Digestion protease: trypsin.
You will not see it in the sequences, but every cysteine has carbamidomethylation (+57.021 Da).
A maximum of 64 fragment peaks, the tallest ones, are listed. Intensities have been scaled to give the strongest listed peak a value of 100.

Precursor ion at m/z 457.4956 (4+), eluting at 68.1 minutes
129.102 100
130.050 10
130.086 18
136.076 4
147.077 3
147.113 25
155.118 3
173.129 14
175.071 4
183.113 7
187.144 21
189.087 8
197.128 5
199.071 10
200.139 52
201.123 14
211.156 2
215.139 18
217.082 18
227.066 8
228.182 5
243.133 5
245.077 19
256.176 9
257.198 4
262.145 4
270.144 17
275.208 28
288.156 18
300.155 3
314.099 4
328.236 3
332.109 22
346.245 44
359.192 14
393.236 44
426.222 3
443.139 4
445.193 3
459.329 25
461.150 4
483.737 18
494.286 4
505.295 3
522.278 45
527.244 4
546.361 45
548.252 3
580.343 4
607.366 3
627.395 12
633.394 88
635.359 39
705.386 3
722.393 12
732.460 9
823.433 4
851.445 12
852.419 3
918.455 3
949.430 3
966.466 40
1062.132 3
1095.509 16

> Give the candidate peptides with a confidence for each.
  RVHELSEDEVSSIAKK [99%]

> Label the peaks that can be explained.
y(1)-H2O 129.102, y(6) 633.394, AK internal 200.139, b(4) 522.278, y(5) 546.361, y(3) 346.245, b(3) 393.236, b(8) 966.466, b(5) 635.359, y(2) 275.208, y(4) 459.329, y(1) 147.113, SED internal 332.109, ED internal 245.077, SSI internal 288.156, y(1)-NH3 130.086, EL-CO internal 215.139, SE internal 217.082, b(8)^2 483.737, SSI-H2O internal 270.144, b(9) 1095.509, LS internal 201.123, SSIA internal 359.192, LS-CO internal 173.129, b(7) 851.445, b(6) 722.393, SE-H2O internal 199.071, y(7) 732.460, b(2) 256.176, ED-H2O internal 227.066, SE-CO internal 189.087, LS-H2O internal 183.113, a(2) 228.182, EL internal 243.133, a(4) 494.286, SEDE internal 461.150, SS internal 175.071, y(2)-H2O 257.198, SED-H2O internal 314.099, LSED internal 445.193, SS-CO internal 147.077, b(9)^2 548.252, b(8)-NH3 949.430, b(7)^2 426.222, y(3)-H2O 328.236, a(5) 607.366